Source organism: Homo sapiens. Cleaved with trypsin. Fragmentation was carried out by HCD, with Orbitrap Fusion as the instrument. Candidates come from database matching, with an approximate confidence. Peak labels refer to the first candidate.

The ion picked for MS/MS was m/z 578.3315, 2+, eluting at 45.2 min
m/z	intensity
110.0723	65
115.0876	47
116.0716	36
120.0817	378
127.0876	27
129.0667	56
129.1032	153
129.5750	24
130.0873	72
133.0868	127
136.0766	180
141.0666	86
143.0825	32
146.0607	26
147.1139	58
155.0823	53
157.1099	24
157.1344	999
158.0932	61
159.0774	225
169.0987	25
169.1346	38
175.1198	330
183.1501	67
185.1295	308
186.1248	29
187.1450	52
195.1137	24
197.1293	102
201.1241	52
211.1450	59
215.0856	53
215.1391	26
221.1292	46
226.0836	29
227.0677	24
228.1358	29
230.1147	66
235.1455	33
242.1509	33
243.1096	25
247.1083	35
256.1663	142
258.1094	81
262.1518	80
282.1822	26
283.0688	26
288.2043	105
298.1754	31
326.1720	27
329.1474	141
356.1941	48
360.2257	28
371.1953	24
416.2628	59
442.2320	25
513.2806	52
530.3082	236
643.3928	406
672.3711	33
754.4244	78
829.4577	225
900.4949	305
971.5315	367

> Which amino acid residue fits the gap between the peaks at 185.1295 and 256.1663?
The residue matching the gap of 71.0368 is alanine (A), residue mass 71.0371.

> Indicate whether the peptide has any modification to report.
Yes, this peptide has carbamidomethylation on E5.

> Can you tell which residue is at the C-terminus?
Arginine, i.e. R.

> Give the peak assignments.
115.0876 [int AA-CO], 143.0825 [int AA], 157.1099 [y1-H2O], 157.1344 [a2], 158.0932 [y1-NH3], 175.1198 [y1], 185.1295 [b2], 228.1358 [int LN], 230.1147 [int AE[+57.0215]-CO], 242.1509 [int QL], 243.1096 [int NQ], 256.1663 [b3], 258.1094 [int AE[+57.0215]], 288.2043 [y2], 329.1474 [int AAE[+57.0215]], 356.1941 [int LNQ], 371.1953 [int AE[+57.0215]L], 416.2628 [y3], 442.2320 [int LAAE[+57.0215]], 513.2806 [y4-NH3], 530.3082 [y4], 643.3928 [y5], 829.4577 [y6], 900.4949 [y7], 971.5315 [y8]

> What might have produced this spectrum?
- ALAAE[+57.0215]LNQLR, probability 0.90

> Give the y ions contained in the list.
y1, y2, y3, y4, y5, y6, y7 and y8.

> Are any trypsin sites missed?
No missed cleavages.